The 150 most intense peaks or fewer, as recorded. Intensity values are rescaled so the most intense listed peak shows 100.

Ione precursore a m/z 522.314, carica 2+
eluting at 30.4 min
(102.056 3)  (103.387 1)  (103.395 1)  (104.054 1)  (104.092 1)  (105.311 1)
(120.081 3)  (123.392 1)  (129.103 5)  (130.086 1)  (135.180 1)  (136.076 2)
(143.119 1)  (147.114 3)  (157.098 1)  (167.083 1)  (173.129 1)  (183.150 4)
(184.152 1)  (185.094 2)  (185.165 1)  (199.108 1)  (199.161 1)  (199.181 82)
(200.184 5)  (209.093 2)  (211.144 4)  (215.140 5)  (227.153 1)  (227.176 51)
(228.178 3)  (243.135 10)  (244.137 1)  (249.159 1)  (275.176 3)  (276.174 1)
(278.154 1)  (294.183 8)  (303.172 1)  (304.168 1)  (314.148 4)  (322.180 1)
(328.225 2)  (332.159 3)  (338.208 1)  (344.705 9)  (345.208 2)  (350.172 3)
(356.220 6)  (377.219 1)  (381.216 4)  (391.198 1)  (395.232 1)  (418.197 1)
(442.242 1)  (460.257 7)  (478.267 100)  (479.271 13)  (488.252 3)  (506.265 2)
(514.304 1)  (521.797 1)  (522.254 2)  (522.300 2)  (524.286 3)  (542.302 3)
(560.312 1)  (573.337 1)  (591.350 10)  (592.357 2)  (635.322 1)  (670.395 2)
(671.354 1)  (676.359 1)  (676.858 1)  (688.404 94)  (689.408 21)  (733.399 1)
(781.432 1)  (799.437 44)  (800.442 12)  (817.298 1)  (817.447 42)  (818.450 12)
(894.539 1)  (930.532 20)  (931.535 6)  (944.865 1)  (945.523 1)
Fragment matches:
- y1, 147.114
- y2, 294.183
- y3, 381.216
- y4, 478.267
- y5, 591.350
- y6, 688.404
- y6(2+), 344.705
- y7, 817.447
- y8, 930.532
- b2, 227.176
- b3, 356.220
- y1-H2O, 129.103
- y1-NH3, 130.086
- y4-H2O, 460.257
- y5-H2O, 573.337
- y6-H2O, 670.395
- y7-H2O, 799.437
- b3-H2O, 338.208
- a2, 199.181
- a3, 328.225
- int PS-CO, 157.098
- int PS-H2O, 167.083
- int PL-CO, 183.150
- int PS, 185.094
- int PL, 211.144
- int LE-CO, 215.140
- int LE, 243.135
- int PSF-H2O, 314.148
- int PSF, 332.159
- int PLPS, 395.232
- int PLPSF, 542.302
- imm. E, 102.056
- imm. F, 120.081
- int PL-CO 13C, 184.152
- a2 13C, 200.184
- b2 13C, 228.178
- int LE 13C, 244.137
- y6(2+) 13C, 345.208
- y4 13C, 479.271
- y5 13C, 592.357
- y6 13C, 689.408
- y7-H2O 13C, 800.442
- y7 13C, 818.450
- y8 13C, 931.535
Peptide matches:
  ILEPLPSFK | firm, 99%
Mods: none; Molecular formula: C51H82N10O13; Taxon: Methanococcus maripaludis; Precursor neutral mass: 1042.613 Da; Order not shown by the fragments: none

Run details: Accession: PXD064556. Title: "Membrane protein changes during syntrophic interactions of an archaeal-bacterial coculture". Species listed for the study: Nitratidesulfovibrio vulgaris str. Hildenborough and Methanococcus maripaludis S2. Conditions of this sample: treatment: monoculture; material: whole cells; medium: CCMA medium, anaerobic, 37 °C; time: stationary phase. Digestion protease: trypsin. Data were collected with HCD fragmentation on Orbitrap Exploris 480.